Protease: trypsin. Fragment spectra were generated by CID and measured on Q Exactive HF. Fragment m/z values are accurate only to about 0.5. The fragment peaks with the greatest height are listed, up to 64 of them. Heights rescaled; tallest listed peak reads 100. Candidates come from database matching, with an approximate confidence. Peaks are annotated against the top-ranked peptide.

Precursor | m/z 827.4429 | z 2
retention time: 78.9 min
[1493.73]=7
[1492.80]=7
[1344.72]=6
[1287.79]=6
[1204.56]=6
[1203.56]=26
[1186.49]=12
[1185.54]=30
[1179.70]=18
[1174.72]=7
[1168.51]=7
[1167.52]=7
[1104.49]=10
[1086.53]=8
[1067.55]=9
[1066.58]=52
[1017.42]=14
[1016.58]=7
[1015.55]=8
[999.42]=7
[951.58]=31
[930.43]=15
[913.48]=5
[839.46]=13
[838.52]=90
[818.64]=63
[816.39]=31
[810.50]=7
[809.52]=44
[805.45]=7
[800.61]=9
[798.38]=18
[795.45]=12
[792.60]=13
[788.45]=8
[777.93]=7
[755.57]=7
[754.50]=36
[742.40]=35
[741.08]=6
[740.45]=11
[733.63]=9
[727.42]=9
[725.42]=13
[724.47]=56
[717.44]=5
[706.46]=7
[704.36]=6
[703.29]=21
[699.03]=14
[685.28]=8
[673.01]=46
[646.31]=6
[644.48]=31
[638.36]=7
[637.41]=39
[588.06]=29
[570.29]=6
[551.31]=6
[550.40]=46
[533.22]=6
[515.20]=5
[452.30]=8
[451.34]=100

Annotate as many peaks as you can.
451.34  y1
838.52  y5
818.64  precursor-H2O++
724.47  y4
1066.58  y7
550.40  y2
637.41  y3
742.40  y11++
816.39  b8
951.58  y6
1185.54  b12-H2O
1203.56  b12
703.29  b7
1179.70  y8
798.38  b8-H2O
930.43  b9
699.03  y10++
1017.42  b10
839.46  y5 13C
725.42  y4 13C
1104.49  b11
733.63  y11-H2O++
1067.55  y7 13C
1086.53  b11-H2O
685.28  b7-H2O
788.45  a8
452.30  y1 13C
706.46  y4-H2O
999.42  b10-H2O
777.93  y12++
638.36  y3 13C
704.36  b7 13C
570.29  b6-H2O
551.31  y2 13C
1204.56  b12 13C
913.48  b9-NH3

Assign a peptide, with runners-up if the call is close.
VASGC[+57.0215]LDINSSVK[+304.2071]
How sure: very high
Alternative assignments: none in contention

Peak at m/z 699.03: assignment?
mz=699.03; ion=y10++; description=the last 10 residues (GCLDINSSVK), charge 2+

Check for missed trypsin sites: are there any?
No missed sites.